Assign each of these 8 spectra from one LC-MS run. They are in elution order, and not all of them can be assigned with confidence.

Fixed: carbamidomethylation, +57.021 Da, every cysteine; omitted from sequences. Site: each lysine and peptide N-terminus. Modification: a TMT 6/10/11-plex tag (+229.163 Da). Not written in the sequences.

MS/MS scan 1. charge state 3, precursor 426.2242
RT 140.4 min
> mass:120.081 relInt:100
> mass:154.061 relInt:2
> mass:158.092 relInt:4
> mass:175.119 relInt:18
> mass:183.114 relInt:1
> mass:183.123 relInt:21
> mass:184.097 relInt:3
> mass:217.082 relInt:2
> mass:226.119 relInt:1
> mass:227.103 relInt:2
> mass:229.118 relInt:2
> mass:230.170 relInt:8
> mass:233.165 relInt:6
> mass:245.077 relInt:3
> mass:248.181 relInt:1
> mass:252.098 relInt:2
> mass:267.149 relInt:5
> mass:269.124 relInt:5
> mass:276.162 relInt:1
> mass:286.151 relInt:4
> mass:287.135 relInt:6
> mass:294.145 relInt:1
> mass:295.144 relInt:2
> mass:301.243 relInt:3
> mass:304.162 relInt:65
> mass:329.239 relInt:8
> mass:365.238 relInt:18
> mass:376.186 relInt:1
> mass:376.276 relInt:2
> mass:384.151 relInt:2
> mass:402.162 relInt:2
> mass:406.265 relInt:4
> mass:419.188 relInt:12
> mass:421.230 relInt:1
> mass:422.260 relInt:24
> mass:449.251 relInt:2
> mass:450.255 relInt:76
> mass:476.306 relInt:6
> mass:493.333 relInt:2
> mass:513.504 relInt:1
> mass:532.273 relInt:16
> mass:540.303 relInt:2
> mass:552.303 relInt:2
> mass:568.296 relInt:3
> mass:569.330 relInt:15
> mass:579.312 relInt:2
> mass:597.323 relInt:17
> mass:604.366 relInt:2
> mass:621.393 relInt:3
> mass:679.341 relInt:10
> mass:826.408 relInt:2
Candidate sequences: {"GYFFLDER picked at isotope +1": 0.99}
Calculated monoisotopic mass: 1274.6498 Da | Share of listed intensity explained: 79% | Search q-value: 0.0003 | Protein match: PDZ and LIM domain protein 4 (PDLIM4, P50479)
Annotation:
mz,ion
175.119,y1
304.162,y2
419.188,y3
532.273,y4
679.341,y5
826.408,y6
450.255,b2
597.323,b3
158.092,y1-NH3
286.151,y2-H2O
287.135,y2-NH3
402.162,y3-NH3
579.312,b3-H2O
422.260,a2
569.330,a3
217.082,internal DE-CO
229.118,internal LD
245.077,internal DE
267.149,internal FF-CO
295.144,internal FF
376.186,internal FLD
120.081,imm. F
230.170,whole tag

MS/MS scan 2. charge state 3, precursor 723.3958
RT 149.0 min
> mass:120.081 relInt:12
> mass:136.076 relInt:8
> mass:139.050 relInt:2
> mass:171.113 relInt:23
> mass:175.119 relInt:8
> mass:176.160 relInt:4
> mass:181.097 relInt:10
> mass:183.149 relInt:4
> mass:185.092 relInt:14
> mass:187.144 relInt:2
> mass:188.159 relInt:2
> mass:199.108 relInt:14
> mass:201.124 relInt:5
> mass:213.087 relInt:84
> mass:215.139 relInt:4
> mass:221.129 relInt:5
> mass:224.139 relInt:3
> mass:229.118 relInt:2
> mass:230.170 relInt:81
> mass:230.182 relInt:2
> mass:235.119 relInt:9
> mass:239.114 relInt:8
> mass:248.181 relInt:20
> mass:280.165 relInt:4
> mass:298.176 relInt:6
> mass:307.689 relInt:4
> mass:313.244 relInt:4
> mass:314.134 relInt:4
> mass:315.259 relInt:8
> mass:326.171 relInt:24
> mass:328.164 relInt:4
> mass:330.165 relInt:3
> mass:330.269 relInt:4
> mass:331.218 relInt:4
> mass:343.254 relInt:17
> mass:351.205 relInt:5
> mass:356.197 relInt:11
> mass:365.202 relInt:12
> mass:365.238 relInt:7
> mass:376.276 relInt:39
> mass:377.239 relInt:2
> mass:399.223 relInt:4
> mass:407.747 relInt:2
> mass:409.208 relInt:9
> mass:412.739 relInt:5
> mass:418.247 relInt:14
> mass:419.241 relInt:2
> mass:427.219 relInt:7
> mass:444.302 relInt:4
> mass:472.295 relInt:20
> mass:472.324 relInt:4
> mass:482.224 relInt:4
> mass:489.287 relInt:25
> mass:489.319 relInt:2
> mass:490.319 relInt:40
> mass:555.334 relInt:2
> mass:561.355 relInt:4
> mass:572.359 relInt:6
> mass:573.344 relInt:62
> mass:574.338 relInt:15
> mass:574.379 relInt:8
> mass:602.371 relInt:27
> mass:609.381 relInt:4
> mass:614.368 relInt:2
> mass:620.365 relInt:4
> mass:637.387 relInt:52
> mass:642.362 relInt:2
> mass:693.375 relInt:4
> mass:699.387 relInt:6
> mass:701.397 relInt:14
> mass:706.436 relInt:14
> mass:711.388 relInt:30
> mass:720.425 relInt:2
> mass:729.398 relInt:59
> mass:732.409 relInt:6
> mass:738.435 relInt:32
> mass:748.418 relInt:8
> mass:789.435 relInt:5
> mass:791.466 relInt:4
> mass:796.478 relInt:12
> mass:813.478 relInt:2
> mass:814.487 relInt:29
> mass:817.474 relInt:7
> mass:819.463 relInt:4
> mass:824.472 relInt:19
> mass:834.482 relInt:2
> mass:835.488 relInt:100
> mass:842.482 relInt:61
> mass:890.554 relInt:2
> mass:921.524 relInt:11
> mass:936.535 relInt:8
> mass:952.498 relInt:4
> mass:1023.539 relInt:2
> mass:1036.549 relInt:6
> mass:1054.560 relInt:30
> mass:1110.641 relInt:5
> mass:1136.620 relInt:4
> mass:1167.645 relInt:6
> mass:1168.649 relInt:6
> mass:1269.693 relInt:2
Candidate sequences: {"LEM(+15.99)SSLPDLTPTFNK picked at isotope +1": 0.90, "LEMSSLP(+15.99)DLTPTFNK picked at isotope +1": 0.05}
Calculated monoisotopic mass: 2166.1648 Da | Share of listed intensity explained: 49% | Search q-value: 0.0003 | Protein match: Laminin subunit beta-3 (LAMB3, Q13751)
Annotation (best match):
mz,ion
376.276,y1
490.319,y2
637.387,y3
738.435,y4
835.488,y5
418.247,y5^2+
936.535,y6
343.254,b1
472.295,b2
620.365,y3-NH3
720.425,y4-H2O
817.474,y5-H2O
555.334,b3-CH4SO
642.362,b4-CH4SO
729.398,b5-CH4SO
842.482,b6-CH4SO
1054.560,b8-CH4SO
1167.645,b9-CH4SO
315.259,a1
444.302,a2
280.165,internal SLP-H2O
298.176,internal SLP
326.171,internal LPD
330.165,internal DLT
427.219,internal PDLT
120.081,imm. F
230.170,whole tag
1168.649,b9-CH4SO iso1

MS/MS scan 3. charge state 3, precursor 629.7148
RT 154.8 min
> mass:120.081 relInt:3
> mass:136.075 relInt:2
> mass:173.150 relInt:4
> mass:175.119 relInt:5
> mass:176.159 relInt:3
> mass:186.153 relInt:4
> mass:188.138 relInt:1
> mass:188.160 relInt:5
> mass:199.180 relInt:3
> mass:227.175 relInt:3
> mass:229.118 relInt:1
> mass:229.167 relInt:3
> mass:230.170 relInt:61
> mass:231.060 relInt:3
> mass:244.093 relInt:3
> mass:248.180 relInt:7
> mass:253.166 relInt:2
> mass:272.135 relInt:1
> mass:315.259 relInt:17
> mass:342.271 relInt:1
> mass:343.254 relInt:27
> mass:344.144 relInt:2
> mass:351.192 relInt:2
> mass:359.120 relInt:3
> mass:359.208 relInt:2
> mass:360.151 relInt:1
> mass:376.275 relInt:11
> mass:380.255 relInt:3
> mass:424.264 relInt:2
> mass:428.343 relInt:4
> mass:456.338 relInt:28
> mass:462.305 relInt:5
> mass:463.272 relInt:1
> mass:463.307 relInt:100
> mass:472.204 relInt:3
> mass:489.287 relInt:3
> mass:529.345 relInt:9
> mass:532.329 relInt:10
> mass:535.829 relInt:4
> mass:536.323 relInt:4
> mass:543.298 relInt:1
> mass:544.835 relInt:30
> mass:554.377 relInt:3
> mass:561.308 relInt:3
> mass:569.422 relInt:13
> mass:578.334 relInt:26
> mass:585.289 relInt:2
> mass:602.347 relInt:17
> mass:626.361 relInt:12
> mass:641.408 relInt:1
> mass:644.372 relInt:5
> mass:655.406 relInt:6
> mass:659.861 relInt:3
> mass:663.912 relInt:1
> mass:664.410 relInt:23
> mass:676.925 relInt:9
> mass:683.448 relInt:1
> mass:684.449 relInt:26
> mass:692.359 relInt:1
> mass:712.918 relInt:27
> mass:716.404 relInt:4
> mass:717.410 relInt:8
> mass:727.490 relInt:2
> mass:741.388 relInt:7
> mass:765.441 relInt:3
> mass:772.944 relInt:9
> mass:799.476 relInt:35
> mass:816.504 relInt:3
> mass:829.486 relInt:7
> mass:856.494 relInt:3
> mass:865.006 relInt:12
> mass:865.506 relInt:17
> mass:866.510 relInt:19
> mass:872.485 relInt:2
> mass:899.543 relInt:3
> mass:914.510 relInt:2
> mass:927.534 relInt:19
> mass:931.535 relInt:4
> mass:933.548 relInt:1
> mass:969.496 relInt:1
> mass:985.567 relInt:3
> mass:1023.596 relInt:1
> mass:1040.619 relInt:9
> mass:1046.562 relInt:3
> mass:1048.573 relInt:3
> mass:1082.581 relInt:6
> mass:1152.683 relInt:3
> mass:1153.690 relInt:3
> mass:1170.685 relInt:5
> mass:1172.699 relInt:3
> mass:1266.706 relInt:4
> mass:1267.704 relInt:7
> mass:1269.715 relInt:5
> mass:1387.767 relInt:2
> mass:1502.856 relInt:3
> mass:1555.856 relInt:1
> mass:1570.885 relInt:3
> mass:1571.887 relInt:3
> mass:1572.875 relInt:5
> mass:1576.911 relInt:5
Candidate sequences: {"LLIDDQLLRN(+0.98)SK": 0.99}
Calculated monoisotopic mass: 1886.1243 Da | Share of listed intensity explained: 65% | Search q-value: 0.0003 | Protein match: Laminin subunit alpha-3 (LAMA3, Q16787)
Annotation:
mz,ion
376.275,y1
463.307,y2
578.334,y3
424.264,y5^2+
544.835,y7^2+
602.347,y8^2+
659.861,y9^2+
716.404,y10^2+
772.944,y11^2+
343.254,b1
456.338,b2
569.422,b3
684.449,b4
799.476,b5
927.534,b6
1040.619,b7
655.406,b9^2+
712.918,b10^2+
561.308,y3-NH3
717.410,y4-NH3
359.208,y4-NH3^2+
535.829,y7-H2O^2+
536.323,y7-NH3^2+
1023.596,b7-NH3
315.259,a1
428.343,a2
899.543,a6
199.180,internal LI-CO
227.175,internal LI
229.118,internal ID
231.060,internal DD
244.093,internal DQ
272.135,internal RN(+0.98)
344.144,internal IDD
359.120,internal DDQ
472.204,internal IDDQ
230.170,whole tag

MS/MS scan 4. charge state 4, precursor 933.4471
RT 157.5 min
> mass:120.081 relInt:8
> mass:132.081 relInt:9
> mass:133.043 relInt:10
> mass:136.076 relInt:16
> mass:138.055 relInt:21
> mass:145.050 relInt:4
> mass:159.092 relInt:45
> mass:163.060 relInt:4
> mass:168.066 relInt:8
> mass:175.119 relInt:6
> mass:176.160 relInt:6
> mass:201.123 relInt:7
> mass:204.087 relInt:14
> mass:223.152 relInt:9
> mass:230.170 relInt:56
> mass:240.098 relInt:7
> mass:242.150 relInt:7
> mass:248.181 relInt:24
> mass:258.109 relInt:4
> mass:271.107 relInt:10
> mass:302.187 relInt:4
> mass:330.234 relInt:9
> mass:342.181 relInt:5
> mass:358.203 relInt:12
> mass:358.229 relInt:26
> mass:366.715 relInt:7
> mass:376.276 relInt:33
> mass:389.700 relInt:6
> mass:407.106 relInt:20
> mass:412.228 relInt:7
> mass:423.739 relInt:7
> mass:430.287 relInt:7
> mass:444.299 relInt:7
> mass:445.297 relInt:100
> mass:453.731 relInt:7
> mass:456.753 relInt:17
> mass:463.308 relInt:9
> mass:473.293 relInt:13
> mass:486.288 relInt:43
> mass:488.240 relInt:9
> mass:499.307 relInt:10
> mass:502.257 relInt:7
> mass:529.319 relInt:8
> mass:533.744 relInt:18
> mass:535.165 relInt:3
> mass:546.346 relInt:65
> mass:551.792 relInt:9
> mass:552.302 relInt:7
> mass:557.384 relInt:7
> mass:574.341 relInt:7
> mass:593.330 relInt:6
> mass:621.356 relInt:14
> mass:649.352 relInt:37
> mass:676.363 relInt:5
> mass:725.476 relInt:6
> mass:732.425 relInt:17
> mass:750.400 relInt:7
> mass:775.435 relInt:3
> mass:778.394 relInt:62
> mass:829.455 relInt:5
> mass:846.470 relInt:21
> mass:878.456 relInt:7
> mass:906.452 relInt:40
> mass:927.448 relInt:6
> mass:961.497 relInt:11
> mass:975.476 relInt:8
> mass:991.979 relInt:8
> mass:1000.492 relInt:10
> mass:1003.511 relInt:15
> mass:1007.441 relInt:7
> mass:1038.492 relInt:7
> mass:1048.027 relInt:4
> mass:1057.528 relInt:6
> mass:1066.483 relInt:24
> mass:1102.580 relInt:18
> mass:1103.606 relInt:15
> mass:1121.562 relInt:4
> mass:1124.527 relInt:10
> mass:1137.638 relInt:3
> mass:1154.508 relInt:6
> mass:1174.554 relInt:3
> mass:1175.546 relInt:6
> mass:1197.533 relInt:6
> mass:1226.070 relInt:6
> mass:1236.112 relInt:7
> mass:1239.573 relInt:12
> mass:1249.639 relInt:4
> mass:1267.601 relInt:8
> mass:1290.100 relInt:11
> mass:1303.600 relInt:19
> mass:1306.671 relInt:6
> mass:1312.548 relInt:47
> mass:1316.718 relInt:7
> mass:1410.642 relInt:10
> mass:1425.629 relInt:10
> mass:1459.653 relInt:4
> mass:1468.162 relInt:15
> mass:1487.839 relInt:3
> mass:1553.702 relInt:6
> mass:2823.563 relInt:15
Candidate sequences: {"QQYEQCMDLQLFYRDTEQVDNWM(+15.99)SK picked at isotope +1": 0.45, "QQYEQCMDLQLFYRDTEQVDN(+0.98)WM(+15.99)SK": 0.40, "anything else": 0.15}
Protein match: Spectrin alpha chain, non-erythrocytic 1 (SPTAN1, Q13813)
Annotation (best match):
mz,ion
376.276,y1
463.308,y2
358.229,b1
486.288,b2
649.352,b3
778.394,b4
906.452,b5
1066.483,b6
1197.533,b7
1312.548,b8
1425.629,b9
1553.702,b10
1124.527,b15^2+
1239.573,b17^2+
1303.600,b18^2+
1410.642,b20^2+
445.297,y2-H2O
223.152,y2-H2O^2+
546.346,y3-CH4SO
732.425,y4-CH4SO
846.470,y5-CH4SO
961.497,y6-CH4SO
1468.162,y21-NH3^2+
330.234,a1
621.356,a3
750.400,a4
878.456,a5
1038.492,a6
240.098,internal EQ-H2O
242.150,internal LQ
258.109,internal EQ
407.106,internal CMD
535.165,internal QCMD
120.081,imm. F
133.043,imm. C(cam)
136.076,imm. Y
159.092,imm. W
230.170,whole tag

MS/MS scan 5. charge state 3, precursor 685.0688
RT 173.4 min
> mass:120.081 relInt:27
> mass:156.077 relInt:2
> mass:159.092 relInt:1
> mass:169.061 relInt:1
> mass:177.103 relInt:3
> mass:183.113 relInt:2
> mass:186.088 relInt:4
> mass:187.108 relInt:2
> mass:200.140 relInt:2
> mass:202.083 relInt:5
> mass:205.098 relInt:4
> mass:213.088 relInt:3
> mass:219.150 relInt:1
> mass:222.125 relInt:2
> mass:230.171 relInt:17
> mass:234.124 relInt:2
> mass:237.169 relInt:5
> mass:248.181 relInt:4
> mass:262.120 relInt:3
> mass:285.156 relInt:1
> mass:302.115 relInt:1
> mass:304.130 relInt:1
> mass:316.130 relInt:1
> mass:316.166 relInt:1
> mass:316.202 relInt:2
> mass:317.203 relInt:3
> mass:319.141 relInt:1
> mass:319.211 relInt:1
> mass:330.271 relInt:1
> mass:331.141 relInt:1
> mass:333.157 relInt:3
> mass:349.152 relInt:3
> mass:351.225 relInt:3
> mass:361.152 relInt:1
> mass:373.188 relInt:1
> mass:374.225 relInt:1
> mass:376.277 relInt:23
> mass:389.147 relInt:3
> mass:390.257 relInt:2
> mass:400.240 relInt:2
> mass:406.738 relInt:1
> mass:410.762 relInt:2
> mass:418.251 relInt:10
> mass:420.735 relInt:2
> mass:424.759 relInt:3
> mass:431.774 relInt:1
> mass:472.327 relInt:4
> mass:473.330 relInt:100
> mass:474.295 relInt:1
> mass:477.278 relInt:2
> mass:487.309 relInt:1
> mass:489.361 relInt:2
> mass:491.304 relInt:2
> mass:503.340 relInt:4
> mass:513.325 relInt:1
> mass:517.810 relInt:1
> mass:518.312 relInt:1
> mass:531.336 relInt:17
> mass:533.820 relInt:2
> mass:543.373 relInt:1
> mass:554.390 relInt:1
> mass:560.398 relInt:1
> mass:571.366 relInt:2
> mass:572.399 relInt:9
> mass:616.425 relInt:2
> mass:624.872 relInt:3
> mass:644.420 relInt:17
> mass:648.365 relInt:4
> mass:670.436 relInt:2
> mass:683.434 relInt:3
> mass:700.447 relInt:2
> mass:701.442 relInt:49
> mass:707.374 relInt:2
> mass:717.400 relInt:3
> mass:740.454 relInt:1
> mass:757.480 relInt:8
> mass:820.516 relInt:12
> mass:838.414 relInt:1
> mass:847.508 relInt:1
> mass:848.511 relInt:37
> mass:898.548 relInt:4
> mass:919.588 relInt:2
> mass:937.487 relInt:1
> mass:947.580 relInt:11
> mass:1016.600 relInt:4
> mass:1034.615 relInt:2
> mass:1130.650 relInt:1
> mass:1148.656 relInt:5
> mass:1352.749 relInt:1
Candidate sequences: {"STILGFVSNFGQVPK picked at isotope +1": 0.99}
Calculated monoisotopic mass: 2051.1821 Da | Share of listed intensity explained: 83% | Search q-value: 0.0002 | Protein match: WD repeat- and FYVE domain-containing protein 4 (WDFY4, Q6ZS81)
Annotation:
mz,ion
376.277,y1
473.330,y2
237.169,y2^2+
572.399,y3
757.480,y5
317.203,b1
418.251,b2
531.336,b3
644.420,b4
701.442,b5
848.511,b6
947.580,b7
1034.615,b8
1148.656,b9
1352.749,b11
554.390,y3-H2O
740.454,y5-NH3
400.240,b2-H2O
513.325,b3-H2O
683.434,b5-H2O
1016.600,b8-H2O
1130.650,b9-H2O
390.257,a2
503.340,a3
616.425,a4
820.516,a6
919.588,a7
177.103,internal GF-CO
186.088,internal GQ
187.108,internal VS
202.083,internal SN
205.098,internal GF
234.124,internal NF-CO
262.120,internal NF
285.156,internal GQV
319.141,internal NFG
331.141,internal SNF-H2O
333.157,internal FGQ
349.152,internal SNF
120.081,imm. F
230.171,whole tag

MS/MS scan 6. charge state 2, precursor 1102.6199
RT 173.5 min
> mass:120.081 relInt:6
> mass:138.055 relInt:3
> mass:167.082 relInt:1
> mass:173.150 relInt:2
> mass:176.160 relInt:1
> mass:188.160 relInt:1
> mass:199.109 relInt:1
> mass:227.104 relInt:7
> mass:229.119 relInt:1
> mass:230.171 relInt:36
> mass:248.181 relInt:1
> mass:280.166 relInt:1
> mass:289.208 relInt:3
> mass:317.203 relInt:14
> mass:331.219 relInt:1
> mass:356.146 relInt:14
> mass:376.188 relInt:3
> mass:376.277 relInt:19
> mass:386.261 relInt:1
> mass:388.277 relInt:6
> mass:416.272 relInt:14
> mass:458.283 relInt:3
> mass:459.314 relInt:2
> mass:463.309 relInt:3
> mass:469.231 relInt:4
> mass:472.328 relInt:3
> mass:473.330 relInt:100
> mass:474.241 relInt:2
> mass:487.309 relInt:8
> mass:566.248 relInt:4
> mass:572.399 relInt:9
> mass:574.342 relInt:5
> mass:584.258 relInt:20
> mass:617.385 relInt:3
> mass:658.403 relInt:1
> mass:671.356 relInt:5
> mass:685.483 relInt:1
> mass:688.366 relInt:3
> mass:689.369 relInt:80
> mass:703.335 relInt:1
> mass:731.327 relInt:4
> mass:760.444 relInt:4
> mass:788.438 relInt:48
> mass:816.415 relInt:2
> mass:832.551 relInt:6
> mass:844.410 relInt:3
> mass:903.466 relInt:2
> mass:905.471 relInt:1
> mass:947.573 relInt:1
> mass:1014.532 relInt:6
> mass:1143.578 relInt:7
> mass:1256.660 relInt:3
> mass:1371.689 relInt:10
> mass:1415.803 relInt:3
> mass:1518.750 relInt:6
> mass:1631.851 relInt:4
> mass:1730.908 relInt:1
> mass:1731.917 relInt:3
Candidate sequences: {"SVASDVPEELDFLVPK picked at isotope +1": 0.99}
Calculated monoisotopic mass: 2202.2189 Da | Share of listed intensity explained: 91% | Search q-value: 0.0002 | Protein match: Zinc finger protein 638 (ZNF638, Q14966)
Annotation:
mz,ion
376.277,y1
473.330,y2
572.399,y3
685.483,y4
832.551,y5
947.573,y6
1415.803,y10
317.203,b1
416.272,b2
487.309,b3
574.342,b4
689.369,b5
788.438,b6
1014.532,b8
1143.578,b9
1256.660,b10
1371.689,b11
1518.750,b12
1631.851,b13
1730.908,b14
671.356,b5-H2O
289.208,a1
388.277,a2
459.314,a3
760.444,a6
199.109,internal PE-CO
227.104,internal PE
229.119,internal LD
356.146,internal PEE
376.188,internal LDF
469.231,internal PEEL
584.258,internal PEELD
731.327,internal PEELDF
120.081,imm. F
230.171,whole tag
1731.917,b14 iso1

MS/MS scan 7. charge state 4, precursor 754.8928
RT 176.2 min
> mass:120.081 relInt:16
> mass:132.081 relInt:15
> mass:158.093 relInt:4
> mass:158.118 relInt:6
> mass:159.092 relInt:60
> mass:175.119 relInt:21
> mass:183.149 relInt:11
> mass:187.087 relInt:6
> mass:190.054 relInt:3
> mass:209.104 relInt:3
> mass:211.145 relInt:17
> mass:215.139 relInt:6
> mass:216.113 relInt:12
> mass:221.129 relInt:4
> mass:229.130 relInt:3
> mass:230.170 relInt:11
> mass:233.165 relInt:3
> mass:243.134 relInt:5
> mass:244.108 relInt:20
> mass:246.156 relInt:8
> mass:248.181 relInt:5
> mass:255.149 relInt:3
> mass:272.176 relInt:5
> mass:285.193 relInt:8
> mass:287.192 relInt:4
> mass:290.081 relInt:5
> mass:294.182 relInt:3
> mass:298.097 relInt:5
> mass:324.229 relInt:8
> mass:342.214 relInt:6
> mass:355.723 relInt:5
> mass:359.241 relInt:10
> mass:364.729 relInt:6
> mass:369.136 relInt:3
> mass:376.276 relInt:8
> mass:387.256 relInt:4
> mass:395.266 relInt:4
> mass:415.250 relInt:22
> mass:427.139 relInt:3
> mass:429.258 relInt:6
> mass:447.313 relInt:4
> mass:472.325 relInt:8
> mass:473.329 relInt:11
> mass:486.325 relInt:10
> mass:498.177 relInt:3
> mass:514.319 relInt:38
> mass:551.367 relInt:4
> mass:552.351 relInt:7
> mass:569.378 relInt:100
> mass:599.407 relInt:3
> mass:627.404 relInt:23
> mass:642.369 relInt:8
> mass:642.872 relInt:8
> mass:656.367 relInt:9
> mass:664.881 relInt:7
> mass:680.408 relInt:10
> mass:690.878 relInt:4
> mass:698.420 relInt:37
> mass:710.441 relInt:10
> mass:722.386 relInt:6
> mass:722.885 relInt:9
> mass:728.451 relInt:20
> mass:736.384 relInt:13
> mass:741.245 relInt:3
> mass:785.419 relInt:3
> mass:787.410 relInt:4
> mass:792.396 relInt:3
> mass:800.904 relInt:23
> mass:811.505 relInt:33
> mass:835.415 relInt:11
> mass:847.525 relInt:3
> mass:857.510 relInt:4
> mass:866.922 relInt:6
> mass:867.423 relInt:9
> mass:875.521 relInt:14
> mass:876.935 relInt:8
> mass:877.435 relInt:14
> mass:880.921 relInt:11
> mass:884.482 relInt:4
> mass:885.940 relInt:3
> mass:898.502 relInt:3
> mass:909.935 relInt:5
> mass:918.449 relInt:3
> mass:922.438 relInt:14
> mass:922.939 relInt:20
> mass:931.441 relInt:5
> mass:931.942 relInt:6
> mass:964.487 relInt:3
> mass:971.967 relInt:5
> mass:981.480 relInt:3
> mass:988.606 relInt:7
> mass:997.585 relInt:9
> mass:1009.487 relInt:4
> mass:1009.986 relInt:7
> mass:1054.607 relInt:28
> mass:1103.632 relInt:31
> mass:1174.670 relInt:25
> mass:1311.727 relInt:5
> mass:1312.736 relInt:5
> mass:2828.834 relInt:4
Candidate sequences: {"GQVITFLDAHCECTVGWLEPLLAR picked at isotope +2": 0.99}
Calculated monoisotopic mass: 3013.5357 Da | Share of listed intensity explained: 79% | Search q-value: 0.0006 | Protein match: Polypeptide N-acetylgalactosaminyltransferase 1 (GALNT1, Q10472)
Annotation:
mz,ion
175.119,y1
246.156,y2
359.241,y3
472.325,y4
569.378,y5
285.193,y5^2+
698.420,y6
811.505,y7
997.585,y8
1054.607,y9
287.192,b1
415.250,b2
514.319,b3
627.404,b4
728.451,b5
875.521,b6
988.606,b7
1103.632,b8
1174.670,b9
1311.727,b10
656.367,b10^2+
736.384,b11^2+
800.904,b12^2+
880.921,b13^2+
931.441,b14^2+
1009.487,b16^2+
158.093,y1-NH3
229.130,y2-NH3
342.214,y3-NH3
552.351,y5-NH3
680.408,y6-H2O
710.441,b5-H2O
857.510,b6-H2O
792.396,b12-NH3^2+
922.438,b14-H2O^2+
971.967,b15-H2O^2+
387.256,a2
486.325,a3
599.407,a4
847.525,a6
183.149,internal PL-CO
209.104,internal AH
211.145,internal PL
215.139,internal IT
216.113,internal GW-CO
243.134,internal LE
244.108,internal GW
290.081,internal CE
298.097,internal HC
324.229,internal PLL
369.136,internal AHC
395.266,internal PLLA
427.139,internal HCE
498.177,internal AHCE
120.081,imm. F
159.092,imm. W
230.170,whole tag
922.939,b14-H2O^2+ iso1
931.942,b14^2+ iso1
1009.986,b16^2+ iso1
1312.736,b10 iso1

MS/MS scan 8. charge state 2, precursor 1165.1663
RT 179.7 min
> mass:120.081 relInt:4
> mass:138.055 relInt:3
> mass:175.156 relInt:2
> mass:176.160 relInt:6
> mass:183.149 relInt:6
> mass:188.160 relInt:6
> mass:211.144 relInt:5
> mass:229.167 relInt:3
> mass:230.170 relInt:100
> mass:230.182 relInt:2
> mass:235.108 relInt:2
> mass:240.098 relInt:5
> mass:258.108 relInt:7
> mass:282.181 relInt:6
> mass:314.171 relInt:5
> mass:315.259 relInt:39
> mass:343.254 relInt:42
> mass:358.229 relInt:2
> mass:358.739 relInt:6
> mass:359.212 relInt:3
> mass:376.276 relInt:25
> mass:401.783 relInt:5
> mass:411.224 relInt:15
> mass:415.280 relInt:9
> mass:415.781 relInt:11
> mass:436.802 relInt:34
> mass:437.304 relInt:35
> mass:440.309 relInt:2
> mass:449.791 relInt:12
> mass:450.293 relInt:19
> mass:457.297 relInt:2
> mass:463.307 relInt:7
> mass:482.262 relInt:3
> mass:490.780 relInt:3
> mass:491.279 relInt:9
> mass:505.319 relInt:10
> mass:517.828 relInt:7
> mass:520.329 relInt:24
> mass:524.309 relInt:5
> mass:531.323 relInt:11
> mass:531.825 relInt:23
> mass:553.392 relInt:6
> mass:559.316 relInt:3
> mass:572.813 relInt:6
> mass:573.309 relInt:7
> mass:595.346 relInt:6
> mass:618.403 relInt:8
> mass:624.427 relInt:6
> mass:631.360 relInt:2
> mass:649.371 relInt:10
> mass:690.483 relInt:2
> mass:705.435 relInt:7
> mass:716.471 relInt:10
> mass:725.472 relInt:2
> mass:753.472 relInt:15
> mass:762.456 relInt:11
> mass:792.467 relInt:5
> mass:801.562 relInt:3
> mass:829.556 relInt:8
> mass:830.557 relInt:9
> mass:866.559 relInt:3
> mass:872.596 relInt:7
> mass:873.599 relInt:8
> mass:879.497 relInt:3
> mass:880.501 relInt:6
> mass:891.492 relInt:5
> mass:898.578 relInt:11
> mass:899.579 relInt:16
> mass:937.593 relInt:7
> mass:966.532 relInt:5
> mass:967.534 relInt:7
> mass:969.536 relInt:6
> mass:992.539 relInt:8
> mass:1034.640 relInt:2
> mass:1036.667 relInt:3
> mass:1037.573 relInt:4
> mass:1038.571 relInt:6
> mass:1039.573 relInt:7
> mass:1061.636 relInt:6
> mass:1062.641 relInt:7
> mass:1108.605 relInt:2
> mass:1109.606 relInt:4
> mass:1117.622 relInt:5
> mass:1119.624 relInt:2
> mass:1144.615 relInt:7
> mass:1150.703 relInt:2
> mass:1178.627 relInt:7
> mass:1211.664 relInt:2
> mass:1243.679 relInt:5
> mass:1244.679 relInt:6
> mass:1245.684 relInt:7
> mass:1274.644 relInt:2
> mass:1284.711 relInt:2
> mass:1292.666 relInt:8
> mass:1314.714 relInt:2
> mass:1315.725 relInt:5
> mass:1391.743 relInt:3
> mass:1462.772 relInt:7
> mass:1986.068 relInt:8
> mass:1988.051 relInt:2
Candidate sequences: {"IPIAEIAVNWTEIEGSK picked at isotope +1": 0.99}
Calculated monoisotopic mass: 2327.3142 Da | Share of listed intensity explained: 45% | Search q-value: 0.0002 | Protein match: Dolichyl-phosphate beta-glucosyltransferase (ALG5, Q9Y673)
Annotation:
mz,ion
376.276,y1
463.307,y2
520.329,y3
649.371,y4
762.456,y5
891.492,y6
992.539,y7
1178.627,y8
1292.666,y9
1391.743,y10
1462.772,y11
1986.068,y16
343.254,b1
440.309,b2
553.392,b3
624.427,b4
753.472,b5
866.559,b6
937.593,b7
1036.667,b8
1150.703,b9
631.360,y4-H2O
1274.644,y9-H2O
315.259,a1
725.472,a5
282.181,internal PIA
314.171,internal IAE
411.224,internal PIAE
524.309,internal PIAEI
595.346,internal PIAEIA
230.170,whole tag

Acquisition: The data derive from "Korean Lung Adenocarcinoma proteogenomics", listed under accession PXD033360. The sample was prepared from Homo sapiens. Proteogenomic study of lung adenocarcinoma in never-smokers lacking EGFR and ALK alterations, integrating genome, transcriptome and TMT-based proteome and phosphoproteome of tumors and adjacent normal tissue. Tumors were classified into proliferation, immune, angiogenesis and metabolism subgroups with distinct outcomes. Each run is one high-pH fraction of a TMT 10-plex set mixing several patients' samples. Cryo-pulverized tissue lysed in 8 M urea, reduced, alkylated, LysC/trypsin digested, TMT 10-plex labelled, high-pH reversed-phase fractionated (24 fractions), nanoLC C18 50 cm, 180 min gradient, Q Exactive DDA HCD. The sample: material: lung tissue; clinical group: never-smoker lung adenocarcinoma without EGFR or ALK alteration; extract: tryptic peptides, high-pH reversed-phase fraction, global proteome; fraction: 10. Protein cleavage by trypsin. Instrument = Q Exactive; fragmentation = HCD.